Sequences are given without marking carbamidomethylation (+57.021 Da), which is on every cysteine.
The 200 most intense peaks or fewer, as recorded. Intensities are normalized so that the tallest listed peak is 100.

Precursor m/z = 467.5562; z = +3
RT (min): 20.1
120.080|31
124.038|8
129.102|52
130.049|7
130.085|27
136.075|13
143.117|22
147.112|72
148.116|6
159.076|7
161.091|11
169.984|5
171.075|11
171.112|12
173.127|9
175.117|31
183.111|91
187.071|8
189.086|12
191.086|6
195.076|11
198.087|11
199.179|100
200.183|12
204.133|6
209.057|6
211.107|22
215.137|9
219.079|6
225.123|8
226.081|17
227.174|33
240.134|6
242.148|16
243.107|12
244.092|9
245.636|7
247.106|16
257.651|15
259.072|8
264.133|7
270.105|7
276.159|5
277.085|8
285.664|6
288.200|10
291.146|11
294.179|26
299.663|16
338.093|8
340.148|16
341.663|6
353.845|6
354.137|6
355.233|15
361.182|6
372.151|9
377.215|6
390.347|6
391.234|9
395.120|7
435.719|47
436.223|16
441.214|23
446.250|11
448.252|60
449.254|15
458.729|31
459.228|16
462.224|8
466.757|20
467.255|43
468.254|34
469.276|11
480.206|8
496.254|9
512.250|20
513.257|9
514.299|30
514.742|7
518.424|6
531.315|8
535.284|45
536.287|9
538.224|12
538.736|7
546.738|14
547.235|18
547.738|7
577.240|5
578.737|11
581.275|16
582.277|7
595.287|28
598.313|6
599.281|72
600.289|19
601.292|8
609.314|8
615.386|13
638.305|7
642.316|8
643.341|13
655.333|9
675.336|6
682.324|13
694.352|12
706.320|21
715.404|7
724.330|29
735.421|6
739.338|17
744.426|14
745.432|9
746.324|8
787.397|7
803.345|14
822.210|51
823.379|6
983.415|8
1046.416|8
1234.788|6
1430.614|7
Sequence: IIQNEGM[Oxidation]SAM[Oxidation]FK
Estimated confidence: 0.99
Precursor error: -0.6 ppm
Explained intensity: 40%
Cleavages seen: 10 of 11
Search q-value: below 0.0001
Taxon: Caenorhabditis elegans
Precursor neutral mass: 1399.647 Da
Order not shown by the fragments: none
Marked peaks:
147.112 y1
294.179 y2
441.214 y3
512.250 y4
599.281 y5
746.324 y6
803.345 y7
1046.416 y9
227.174 b2
355.233 b3
469.276 b4
598.313 b5
655.333 b6
129.102 y1-H2O
130.085 y1-NH3
377.215 y3-CH4SO
448.252 y4-CH4SO
535.284 y5-CH4SO
581.275 y5-H2O
291.146 y5-H2O++
739.338 y7-CH4SO
578.737 y10-H2O++
638.305 b6-NH3
199.179 a2
354.137 int. QNE-H2O
372.151 int. QNE
120.080 imm F
148.116 y1 iso1
200.183 a2 iso1
449.254 y4-CH4SO iso1
513.257 y4 iso1
536.287 y5-CH4SO iso1
582.277 y5-H2O iso1
600.289 y5 iso1
601.292 y5 iso2

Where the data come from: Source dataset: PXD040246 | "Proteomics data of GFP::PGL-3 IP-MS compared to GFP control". The biological source of the sample is Caenorhabditis elegans. Sample details: material: embryos; treatment: heat stress (26 °C); extract: GFP-Trap immunoprecipitation. Proteolytic enzyme: trypsin. Peptides were fragmented with HCD and the spectra were recorded on Orbitrap Exploris 480.